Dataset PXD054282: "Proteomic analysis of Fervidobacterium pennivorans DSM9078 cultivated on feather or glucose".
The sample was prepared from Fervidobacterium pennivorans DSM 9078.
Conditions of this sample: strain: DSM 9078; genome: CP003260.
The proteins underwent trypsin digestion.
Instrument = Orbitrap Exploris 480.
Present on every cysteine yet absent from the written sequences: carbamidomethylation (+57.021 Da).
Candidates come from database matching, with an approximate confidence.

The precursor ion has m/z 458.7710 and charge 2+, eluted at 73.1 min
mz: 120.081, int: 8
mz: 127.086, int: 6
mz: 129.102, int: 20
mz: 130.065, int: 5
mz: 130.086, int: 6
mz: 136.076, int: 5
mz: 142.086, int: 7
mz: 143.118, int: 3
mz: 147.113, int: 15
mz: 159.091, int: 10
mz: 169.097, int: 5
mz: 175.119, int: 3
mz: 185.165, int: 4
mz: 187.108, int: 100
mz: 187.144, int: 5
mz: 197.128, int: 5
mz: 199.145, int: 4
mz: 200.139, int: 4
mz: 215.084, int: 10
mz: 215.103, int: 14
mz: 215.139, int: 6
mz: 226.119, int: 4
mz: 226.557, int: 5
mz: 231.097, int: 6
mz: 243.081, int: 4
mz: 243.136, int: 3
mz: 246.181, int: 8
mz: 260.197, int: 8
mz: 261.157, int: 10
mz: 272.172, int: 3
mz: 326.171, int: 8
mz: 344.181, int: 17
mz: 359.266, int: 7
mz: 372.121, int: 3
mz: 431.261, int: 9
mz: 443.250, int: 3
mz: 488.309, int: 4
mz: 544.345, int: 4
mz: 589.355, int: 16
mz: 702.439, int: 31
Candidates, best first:
* DVLTELVK (confidence 0.99)
Modified residues: none; Molecular formula: C41H73N9O14; Calculated monoisotopic mass: 915.5277 Da; Mass error: -0.3 ppm; Matched intensity: 69%; Bonds covered: 6 of 7; Neutral mass: 915.527 Da; Stretches of unproven order: D1-V2
Fragment ions:
mz: 120.081, int: 8 "?"
mz: 127.086, int: 6 "?"
mz: 129.102, int: 20 "y1-H2O"
mz: 130.065, int: 5 "?"
mz: 130.086, int: 6 "y1-NH3"
mz: 136.076, int: 5 "?"
mz: 142.086, int: 7 "?"
mz: 143.118, int: 3 "?"
mz: 147.113, int: 15 "y1"
mz: 159.091, int: 10 "?"
mz: 169.097, int: 5 "?"
mz: 175.119, int: 3 "?"
mz: 185.165, int: 4 "?"
mz: 187.108, int: 100 "a2"
mz: 187.144, int: 5 "int. LT-CO"
mz: 197.128, int: 5 "int. LT-H2O"
mz: 199.145, int: 4 "?"
mz: 200.139, int: 4 "?"
mz: 215.084, int: 10 "?"
mz: 215.103, int: 14 "b2"
mz: 215.139, int: 6 "int. LT"
mz: 226.119, int: 4 "?"
mz: 226.557, int: 5 "?"
mz: 231.097, int: 6 "int. TE"
mz: 243.081, int: 4 "?"
mz: 243.136, int: 3 "int. EL"
mz: 246.181, int: 8 "y2"
mz: 260.197, int: 8 "?"
mz: 261.157, int: 10 "?"
mz: 272.172, int: 3 "?"
mz: 326.171, int: 8 "int. LTE-H2O"
mz: 344.181, int: 17 "int. LTE"
mz: 359.266, int: 7 "y3"
mz: 372.121, int: 3 "?"
mz: 431.261, int: 9 "?"
mz: 443.250, int: 3 "int. VLTE"
mz: 488.309, int: 4 "y4"
mz: 544.345, int: 4 "?"
mz: 589.355, int: 16 "y5"
mz: 702.439, int: 31 "y6"